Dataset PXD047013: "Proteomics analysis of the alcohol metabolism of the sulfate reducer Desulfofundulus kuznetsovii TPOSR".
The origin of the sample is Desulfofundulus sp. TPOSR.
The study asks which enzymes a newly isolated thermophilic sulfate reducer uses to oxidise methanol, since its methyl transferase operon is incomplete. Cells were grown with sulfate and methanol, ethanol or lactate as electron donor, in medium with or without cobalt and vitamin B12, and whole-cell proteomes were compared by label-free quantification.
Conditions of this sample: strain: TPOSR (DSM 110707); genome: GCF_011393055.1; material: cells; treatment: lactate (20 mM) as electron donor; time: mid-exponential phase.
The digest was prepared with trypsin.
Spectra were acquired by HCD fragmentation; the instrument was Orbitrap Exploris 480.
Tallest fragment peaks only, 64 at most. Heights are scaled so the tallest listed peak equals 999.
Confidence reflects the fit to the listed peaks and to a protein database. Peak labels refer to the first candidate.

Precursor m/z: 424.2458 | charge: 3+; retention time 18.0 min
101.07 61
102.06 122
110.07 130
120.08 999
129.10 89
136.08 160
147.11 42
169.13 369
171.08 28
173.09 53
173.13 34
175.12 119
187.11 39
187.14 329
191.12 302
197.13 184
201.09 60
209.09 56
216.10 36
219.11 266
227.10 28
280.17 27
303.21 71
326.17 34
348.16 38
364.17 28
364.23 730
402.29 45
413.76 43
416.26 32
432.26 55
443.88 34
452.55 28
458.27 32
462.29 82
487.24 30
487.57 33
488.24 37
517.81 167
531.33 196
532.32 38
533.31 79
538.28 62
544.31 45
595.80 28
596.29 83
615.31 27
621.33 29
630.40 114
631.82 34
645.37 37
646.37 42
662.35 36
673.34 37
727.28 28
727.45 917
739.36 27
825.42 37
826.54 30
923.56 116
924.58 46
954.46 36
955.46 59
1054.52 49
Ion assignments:
- 175.12: y1 +R
- 402.29: y3 +KV
- 531.33: y4 +E
- 630.40: y5 +V
- 727.45: y6 +P
- 364.23: y6^2+
- 413.76: y7^2+ +V
- 923.56: y8 +P
- 462.29: y8^2+
- 219.11: b2 +FA
- 348.16: b3 +E
- 517.81: y9-H2O^2+
- 191.12: a2
- 169.13: int. PV-CO
- 173.09: int. AE-CO
- 197.13: int. PV
- 201.09: int. AE
- 209.09: int. EP-H2O
- 227.10: int. EP
- 326.17: int. EPV
- 102.06: imm(E)
- 120.08: imm(F)
Proposed peptides:
  FAEPVPVEKVR: 99%
Formula: C59H95N15O16 | Calculated monoisotopic mass: 1269.7081 Da | Bond coverage: 8 of 10 | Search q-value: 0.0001 | Neutral mass: 1269.716 Da